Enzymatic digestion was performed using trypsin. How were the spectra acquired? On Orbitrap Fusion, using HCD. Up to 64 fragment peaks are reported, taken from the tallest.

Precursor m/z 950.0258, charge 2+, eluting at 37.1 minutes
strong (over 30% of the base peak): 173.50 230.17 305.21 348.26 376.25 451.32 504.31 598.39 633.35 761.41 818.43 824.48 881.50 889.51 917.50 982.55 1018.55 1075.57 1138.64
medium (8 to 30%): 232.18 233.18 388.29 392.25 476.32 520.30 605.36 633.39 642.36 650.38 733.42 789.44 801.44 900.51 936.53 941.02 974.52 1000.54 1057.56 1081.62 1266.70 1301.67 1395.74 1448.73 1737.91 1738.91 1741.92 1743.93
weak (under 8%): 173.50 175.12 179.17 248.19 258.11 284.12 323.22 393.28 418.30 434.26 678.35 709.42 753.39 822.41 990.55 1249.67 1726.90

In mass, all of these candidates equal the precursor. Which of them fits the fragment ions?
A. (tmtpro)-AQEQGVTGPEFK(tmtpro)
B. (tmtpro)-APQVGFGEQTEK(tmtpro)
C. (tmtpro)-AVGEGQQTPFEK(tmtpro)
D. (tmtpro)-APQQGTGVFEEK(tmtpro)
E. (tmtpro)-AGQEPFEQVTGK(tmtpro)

(tmtpro)-AQEQGVTGPEFK(tmtpro), labeled A. Matches among the b and y ions: 19 for A, 3 for B, 6 for C, 4 for D and 3 for E.

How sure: 99%
Matched peaks:
y1+	451.32
y2+	598.39
y4+	824.48
y5+	881.50
y6+	982.55
y7+	1081.62
y8+	1138.64
y9+	1266.70
y10+	1395.74
b1+	376.25
b2+	504.31
b3+	633.35
b4+	761.41
b5+	818.43
b6+	917.50
b7+	1018.55
b8+	1075.57
b10+	1301.67
b11+	1448.73
y3-H2O+	709.42
y9-NH3+	1249.67
b7-H2O+	1000.54
b8-H2O+	1057.56
a1+	348.26
a2+	476.32
a3+	605.36
a4+	733.42
a6+	889.51
a7+	990.55
precursor-H2O++	941.02
int. QE	258.11
int. GPE	284.12
cleaved tag	305.21